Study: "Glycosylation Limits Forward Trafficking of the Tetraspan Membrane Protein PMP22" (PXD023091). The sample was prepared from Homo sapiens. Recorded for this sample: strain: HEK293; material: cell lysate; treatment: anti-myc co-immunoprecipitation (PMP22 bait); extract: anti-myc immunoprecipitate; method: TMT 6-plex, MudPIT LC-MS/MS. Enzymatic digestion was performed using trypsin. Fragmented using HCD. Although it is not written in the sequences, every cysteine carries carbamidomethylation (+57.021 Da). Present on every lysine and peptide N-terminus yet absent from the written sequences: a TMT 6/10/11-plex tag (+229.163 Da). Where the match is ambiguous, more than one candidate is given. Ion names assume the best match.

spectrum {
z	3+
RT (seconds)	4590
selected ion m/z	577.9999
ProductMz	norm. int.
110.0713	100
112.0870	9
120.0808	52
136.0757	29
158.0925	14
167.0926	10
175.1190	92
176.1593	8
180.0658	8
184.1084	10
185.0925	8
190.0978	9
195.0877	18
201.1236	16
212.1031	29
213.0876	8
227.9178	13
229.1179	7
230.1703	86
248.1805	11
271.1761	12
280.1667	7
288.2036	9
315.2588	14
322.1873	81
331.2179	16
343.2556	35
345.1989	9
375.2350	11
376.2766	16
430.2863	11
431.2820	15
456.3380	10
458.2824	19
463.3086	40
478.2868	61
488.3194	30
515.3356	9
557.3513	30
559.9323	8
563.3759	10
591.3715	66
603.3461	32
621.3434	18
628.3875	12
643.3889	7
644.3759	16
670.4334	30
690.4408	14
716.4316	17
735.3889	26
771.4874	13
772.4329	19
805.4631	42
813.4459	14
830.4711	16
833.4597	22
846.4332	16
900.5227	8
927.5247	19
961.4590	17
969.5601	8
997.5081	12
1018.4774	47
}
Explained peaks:
175.12,y1
288.20,y2
375.24,y3
488.32,y4
603.35,y5
716.43,y6
830.47,y7
927.52,y8
331.22,b1
478.29,b2
591.37,b3
690.44,b4
805.46,b5
158.09,y1-NH3
271.18,y2-NH3
813.45,y7-NH3
563.38,a3
112.09,immonium R-NH3
120.08,immonium F
230.17,cleaved tag
Suggested sequence: TFLVDPNLDLSIR, near certain
Molecular formula: C76[13C]4H131N18[15N]O23 | Monoisotopic mass: 1730.9770 Da | Intensity explained: 42% | Bond coverage: 12 of 12 | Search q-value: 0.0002 | Source protein: Gamma-tubulin complex component 2 (TUBGCP2, Q9BSJ2) | Protein positions: 245-257 | Observed mass: 1730.978 Da | Order taken from the database: none